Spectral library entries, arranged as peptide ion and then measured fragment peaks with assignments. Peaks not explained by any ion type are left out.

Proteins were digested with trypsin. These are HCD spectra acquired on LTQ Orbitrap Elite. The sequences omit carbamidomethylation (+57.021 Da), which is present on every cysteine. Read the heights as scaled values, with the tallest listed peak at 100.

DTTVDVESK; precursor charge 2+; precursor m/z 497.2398
m/z 129.102 I 77.8 = y1-H2O, m/z 130.086 I 12.6 = y1-NH3, m/z 147.113 I 33.6 = y1, m/z 189.087 I 90.8 = a2, m/z 199.072 I 27.6 = b2-H2O, m/z 217.082 I 39.0 = b2, m/z 234.145 I 45.7 = y2, m/z 300.120 I 34.7 = b3-H2O, m/z 316.151 I 12.2 = TVD internal, m/z 363.186 I 18.6 = y3,
m/z 431.180 I 19.4 = DVES internal, m/z 462.250 I 25.6 = y4, m/z 577.283 I 100.0 = y5, m/z 676.351 I 70.8 = y6, m/z 777.406 I 89.9 = y7
Estimated confidence: 99%

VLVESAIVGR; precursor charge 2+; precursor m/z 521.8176
m/z 175.119 I 20.2 = y1, m/z 185.165 I 92.0 = a2, m/z 213.160 I 86.6 = b2, m/z 331.211 I 18.5 = y3, m/z 444.300 I 14.0 = y4, m/z 515.329 I 16.7 = y5, m/z 602.364 I 48.1 = y6, m/z 731.405 I 63.2 = y7, m/z 830.469 I 100.0 = y8, m/z 943.559 I 14.6 = y9
Estimated confidence: 99%

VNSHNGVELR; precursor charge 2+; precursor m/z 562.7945
m/z 172.071 I 14.1 = NG internal, m/z 175.119 I 46.8 = y1, m/z 214.118 I 20.3 = b2, m/z 225.098 I 13.8 = SH internal, m/z 288.203 I 47.9 = y2, m/z 412.725 I 57.3 = y7++, m/z 417.248 I 9.6 = y3, m/z 447.236 I 12.9 = y8-H2O++, m/z 456.238 I 57.4 = y8++, m/z 504.745 I 24.5 = y9-NH3++,
m/z 513.261 I 57.7 = y9++, m/z 552.249 I 9.9 = b5, m/z 553.787 I 34.8 = prec-H2O++, m/z 554.284 I 48.2 = prec-NH3++, m/z 573.336 I 52.0 = y5, m/z 687.379 I 100.0 = y6, m/z 824.439 I 34.3 = y7, m/z 911.477 I 48.4 = y8
Estimated confidence: 99%

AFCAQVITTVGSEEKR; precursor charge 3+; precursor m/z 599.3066
m/z 120.081 I 100.0 = imm. F, m/z 133.043 I 52.2 = imm. C(cam), m/z 173.128 I 9.8 = TV-CO internal, m/z 175.119 I 19.0 = y1, m/z 183.113 I 4.9 = TV-H2O internal, m/z 185.165 I 10.0 = VI-CO internal, m/z 191.118 I 95.7 = a2, m/z 200.103 I 17.6 = AQ internal, m/z 200.140 I 6.6 = QV-CO internal, m/z 201.124 I 8.9 = TV internal,
m/z 204.081 I 11.9 = CA-CO internal, m/z 213.160 I 5.6 = VI internal, m/z 219.113 I 21.3 = b2, m/z 228.134 I 9.3 = QV internal, m/z 232.077 I 10.5 = CA internal, m/z 299.172 I 13.2 = AQV internal, m/z 303.216 I 11.2 = y2, m/z 360.133 I 40.5 = CAQ internal, m/z 379.145 I 14.8 = b3, m/z 453.234 I 6.6 = y8++,
m/z 459.202 I 27.9 = CAQV internal, m/z 503.765 I 10.7 = y9++, m/z 543.297 I 8.3 = y4-H2O, m/z 560.306 I 18.1 = y10++, m/z 609.838 I 12.5 = y11++, m/z 648.336 I 11.1 = y5, m/z 664.859 I 7.1 = y12-H2O++, m/z 665.358 I 12.7 = y12-NH3++, m/z 673.869 I 10.6 = y12++, m/z 677.307 I 6.6 = b6,
m/z 705.355 I 86.9 = y6, m/z 709.385 I 23.2 = y13++, m/z 772.387 I 6.2 = b7-H2O, m/z 789.405 I 28.1 = y14++, m/z 804.422 I 31.4 = y7, m/z 905.470 I 36.8 = y8, m/z 1006.517 I 77.8 = y9, m/z 1119.599 I 52.4 = y10, m/z 1218.674 I 16.5 = y11
Estimated confidence: 99%